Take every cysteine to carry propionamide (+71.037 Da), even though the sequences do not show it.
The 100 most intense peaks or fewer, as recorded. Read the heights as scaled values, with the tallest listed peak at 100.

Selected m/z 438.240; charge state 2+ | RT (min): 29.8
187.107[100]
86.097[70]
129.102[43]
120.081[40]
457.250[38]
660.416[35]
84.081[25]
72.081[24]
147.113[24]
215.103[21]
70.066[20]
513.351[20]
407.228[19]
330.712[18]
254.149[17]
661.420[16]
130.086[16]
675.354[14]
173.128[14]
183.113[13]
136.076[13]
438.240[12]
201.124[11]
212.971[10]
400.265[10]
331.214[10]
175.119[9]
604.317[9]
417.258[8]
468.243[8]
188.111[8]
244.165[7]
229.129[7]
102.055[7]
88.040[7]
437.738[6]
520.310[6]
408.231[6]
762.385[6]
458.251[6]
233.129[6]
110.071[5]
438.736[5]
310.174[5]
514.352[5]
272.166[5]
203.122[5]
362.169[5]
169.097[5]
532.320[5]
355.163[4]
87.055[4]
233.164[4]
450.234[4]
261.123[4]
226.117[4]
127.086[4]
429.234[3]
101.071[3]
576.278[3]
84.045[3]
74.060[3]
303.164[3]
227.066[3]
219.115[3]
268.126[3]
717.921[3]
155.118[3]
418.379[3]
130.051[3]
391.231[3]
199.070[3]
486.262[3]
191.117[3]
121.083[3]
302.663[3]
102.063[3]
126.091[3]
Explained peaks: 175.119 y1, 457.250 y4, 229.129 y4^2, 604.317 y5, 302.663 y5^2, 675.354 y6, 762.385 y7, 201.124 b2, 183.113 b2-H2O, 254.149 b3-H2O, 173.128 a2, 244.165 a3, 429.234 precursor-H2O^2, 438.240 precursor^2, 70.066 imm(P), 86.097 imm(L/I), 87.055 imm(N), 120.081 imm(F), 121.083 imm(F) 13C, 458.251 y4 13C
Plausible peptides:
1. LSAFPANR | firm
Modified residues: none; Explained intensity: 34%; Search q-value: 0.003; Organism: Bos taurus

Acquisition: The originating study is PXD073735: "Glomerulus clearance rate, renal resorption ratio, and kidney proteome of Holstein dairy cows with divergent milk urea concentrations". organism=Bos taurus. Sample conditions: strain: German Holstein; material: kidney cortex and medulla; medium: total mixed ration, 15% crude protein. For digestion, trypsin was used. The instrument was Q Exactive HF.